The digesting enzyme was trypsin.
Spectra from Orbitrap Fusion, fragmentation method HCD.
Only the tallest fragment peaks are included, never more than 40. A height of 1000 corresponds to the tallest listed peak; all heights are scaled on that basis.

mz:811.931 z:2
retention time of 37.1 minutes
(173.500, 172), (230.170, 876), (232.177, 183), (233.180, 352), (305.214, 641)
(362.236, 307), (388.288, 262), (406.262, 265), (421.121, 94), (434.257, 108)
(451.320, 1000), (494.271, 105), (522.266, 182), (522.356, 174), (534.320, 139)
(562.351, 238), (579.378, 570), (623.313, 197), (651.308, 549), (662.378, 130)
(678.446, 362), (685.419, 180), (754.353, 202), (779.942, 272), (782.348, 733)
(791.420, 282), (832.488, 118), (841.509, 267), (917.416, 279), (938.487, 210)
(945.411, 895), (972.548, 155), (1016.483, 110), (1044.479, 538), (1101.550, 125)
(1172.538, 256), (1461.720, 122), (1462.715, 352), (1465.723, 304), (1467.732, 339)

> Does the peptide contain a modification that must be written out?
Yes. Reportable: a TMTpro tag on the N-terminus, carbamidomethylation on C2 and a TMTpro tag on K8.

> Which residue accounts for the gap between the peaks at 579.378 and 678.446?
The separation is 99.068, consistent with valine (V) at residue mass 99.068.

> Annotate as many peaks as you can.
451.320 y1 | 579.378 y2 | 678.446 y3 | 841.509 y4 | 972.548 y5 | 362.236 b1 | 522.266 b2 | 651.308 b3 | 782.348 b4 | 945.411 b5 | 1044.479 b6 | 1172.538 b7 | 562.351 y2-NH3 | 494.271 a2 | 623.313 a3 | 754.353 a4 | 917.416 a5 | 1016.483 a6 | 421.121 int C(cam)EM | 305.214 intact tag

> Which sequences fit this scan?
{"(tmtpro)-GC(cam)EMYVQK(tmtpro)": 0.99}

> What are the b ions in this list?
b1, b2, b3, b4, b5, b6 and b7.